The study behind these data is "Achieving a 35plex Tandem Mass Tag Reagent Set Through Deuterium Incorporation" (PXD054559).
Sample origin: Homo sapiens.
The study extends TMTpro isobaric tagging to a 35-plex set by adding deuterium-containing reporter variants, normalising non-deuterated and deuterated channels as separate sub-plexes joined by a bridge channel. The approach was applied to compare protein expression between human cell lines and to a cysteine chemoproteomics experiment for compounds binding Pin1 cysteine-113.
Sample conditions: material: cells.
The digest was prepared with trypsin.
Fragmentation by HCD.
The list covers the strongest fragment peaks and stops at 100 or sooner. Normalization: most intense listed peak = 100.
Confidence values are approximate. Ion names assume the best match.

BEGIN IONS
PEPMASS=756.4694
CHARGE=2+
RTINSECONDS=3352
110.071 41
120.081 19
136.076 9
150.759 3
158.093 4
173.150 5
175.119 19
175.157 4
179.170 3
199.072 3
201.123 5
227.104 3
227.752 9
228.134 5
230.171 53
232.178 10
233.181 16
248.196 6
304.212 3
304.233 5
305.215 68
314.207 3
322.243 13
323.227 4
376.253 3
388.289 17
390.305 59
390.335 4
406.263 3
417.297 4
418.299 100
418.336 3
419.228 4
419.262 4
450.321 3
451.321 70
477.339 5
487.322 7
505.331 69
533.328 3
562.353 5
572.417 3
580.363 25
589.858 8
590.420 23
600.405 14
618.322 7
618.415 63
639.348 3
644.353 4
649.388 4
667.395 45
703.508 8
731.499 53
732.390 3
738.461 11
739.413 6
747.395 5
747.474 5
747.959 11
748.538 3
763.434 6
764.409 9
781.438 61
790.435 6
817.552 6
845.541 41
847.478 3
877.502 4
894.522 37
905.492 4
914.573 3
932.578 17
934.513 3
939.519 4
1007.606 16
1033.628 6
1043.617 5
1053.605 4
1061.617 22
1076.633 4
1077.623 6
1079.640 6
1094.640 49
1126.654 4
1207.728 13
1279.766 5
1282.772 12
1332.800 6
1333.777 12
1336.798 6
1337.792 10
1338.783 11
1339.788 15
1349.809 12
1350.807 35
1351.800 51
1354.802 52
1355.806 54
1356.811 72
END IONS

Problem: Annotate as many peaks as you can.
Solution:
mz,ion
451.321,y1 +K(tmtpro)
580.363,y2 +E
667.395,y3 +S
781.438,y4 +N
894.522,y5 +L
1007.606,y6 +L
1094.640,y7 +S
418.299,b1 +(tmtpro)-I
505.331,b2 +S
618.415,b3 +L
731.499,b4 +L
845.541,b5 +N
932.578,b6 +S
1061.617,b7 +E
562.353,y2-18
649.388,y3-18
763.434,y4-18
764.409,y4-17
877.502,y5-17
1076.633,y7-18
487.322,b2-18
600.405,b3-18
390.305,a1
477.339,a2
590.420,a3
703.508,a4
817.552,a5
1033.628,a7
747.959,p-17(2+)
201.123,int SL
228.134,int LN
314.207,int SLL
305.215,whole tag

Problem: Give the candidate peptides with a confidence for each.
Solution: (tmtpro)-ISLLNSEK(tmtpro)
Probability correct: 99%
Could also be: none close